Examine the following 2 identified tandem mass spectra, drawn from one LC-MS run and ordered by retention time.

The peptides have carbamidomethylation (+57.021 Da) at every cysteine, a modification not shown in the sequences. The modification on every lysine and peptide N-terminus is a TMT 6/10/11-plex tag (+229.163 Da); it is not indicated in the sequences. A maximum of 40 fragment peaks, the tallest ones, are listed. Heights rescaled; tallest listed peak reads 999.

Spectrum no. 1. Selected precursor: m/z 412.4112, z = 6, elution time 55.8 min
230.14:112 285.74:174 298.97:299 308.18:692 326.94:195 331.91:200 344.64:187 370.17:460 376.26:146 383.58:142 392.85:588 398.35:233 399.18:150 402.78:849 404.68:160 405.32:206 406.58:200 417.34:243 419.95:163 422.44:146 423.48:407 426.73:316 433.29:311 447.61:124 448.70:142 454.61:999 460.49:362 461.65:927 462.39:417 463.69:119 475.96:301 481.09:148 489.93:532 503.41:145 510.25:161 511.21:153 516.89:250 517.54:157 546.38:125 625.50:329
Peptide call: TKPHANIGTIGHVDHGK - very strong, 99%
Molecular formula: C101[13C]12H184N29[15N]3O29
Share of listed intensity explained: 18%
Organism: Synechococcus elongatus
Precursor neutral mass: 2468.424 Da
Fragment assignments: y1 (376.26), y2 (433.29), y7^2 (489.93), y8^2 (546.38), y10^2 (625.50), b8^3 (426.73), b9^3 (460.49)

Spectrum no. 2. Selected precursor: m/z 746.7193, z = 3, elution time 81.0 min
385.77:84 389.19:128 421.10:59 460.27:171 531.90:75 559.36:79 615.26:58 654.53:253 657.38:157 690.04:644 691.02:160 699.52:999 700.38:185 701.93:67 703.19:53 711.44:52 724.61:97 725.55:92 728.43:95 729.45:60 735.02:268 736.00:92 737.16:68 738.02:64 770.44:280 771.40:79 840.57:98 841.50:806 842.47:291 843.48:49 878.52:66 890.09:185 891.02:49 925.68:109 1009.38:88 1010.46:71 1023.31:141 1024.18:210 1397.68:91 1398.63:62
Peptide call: AGADIIAPSGM(ox)MDGFVATIR - strong, 85%
Molecular formula: C94[13C]4H161N24[15N]O30S2
Share of listed intensity explained: 62%
Organism: Synechococcus elongatus
Precursor neutral mass: 2237.136 Da
Fragment assignments: y3 (389.19), y4 (460.27), y5 (559.36), y8 (878.52), y9 (1009.38), y13 (1397.68), y13^2 (699.52), y14^2 (735.02), b5 (657.38), b6 (770.44), b6^2 (385.77), b7 (841.50), b11^2 (615.26), b15^2 (840.57), b16^2 (890.09), b17^2 (925.68), b6 isotope (771.40), b7 isotope (842.47), y9 isotope (1010.46), y13 isotope (1398.63)

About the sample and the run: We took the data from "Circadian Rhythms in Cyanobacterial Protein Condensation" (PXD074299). In terms of species, the sample is from Synechococcus elongatus PCC 7942 = FACHB-805. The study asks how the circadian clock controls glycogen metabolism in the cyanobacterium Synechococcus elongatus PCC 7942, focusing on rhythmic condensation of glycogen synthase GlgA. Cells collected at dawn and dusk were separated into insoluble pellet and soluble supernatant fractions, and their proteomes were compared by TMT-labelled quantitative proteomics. Sample conditions: strain: PCC 7942; time: dawn; extract: soluble supernatant fraction. Digested with trypsin. Spectra were recorded on Orbitrap Fusion Lumos using CID fragmentation. Expect fragment mass errors of up to 0.5 m/z.